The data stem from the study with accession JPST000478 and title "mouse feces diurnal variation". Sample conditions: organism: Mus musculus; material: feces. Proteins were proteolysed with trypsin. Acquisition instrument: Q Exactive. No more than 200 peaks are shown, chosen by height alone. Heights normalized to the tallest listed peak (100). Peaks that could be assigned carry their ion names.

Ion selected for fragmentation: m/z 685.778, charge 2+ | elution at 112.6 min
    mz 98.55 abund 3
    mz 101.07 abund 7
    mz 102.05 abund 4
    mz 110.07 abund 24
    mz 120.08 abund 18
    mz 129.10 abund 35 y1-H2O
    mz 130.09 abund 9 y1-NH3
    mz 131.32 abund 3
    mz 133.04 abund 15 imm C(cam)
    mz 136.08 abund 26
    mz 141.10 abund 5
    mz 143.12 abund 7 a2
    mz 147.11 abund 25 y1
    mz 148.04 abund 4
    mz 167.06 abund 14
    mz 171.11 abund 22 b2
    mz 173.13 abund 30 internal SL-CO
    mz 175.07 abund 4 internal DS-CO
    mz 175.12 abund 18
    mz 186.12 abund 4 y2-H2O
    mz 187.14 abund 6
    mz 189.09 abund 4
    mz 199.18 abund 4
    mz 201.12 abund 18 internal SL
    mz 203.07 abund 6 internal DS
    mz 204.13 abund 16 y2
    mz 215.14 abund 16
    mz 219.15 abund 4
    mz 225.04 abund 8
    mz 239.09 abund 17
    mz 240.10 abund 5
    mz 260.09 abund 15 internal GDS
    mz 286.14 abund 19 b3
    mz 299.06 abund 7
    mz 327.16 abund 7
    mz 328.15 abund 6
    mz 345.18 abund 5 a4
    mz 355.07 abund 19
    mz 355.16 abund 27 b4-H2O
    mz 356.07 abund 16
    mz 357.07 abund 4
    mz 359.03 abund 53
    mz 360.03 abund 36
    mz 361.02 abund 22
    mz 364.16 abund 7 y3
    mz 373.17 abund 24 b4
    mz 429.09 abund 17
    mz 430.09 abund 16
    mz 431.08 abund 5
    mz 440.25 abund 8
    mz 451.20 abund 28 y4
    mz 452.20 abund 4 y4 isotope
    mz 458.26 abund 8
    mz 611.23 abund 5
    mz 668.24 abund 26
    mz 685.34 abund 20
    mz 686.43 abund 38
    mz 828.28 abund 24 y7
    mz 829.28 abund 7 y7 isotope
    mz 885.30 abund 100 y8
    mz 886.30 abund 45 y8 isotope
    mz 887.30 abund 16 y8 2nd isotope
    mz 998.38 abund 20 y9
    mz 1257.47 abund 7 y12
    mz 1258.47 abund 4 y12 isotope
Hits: {"LGDSLGC[Carbamidomethyl]GC[Carbamidomethyl]SC[Carbamidomethyl]GK": "99%"}
Elemental formula: C51H87N17O21S3
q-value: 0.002
Measured neutral mass: 1369.541 Da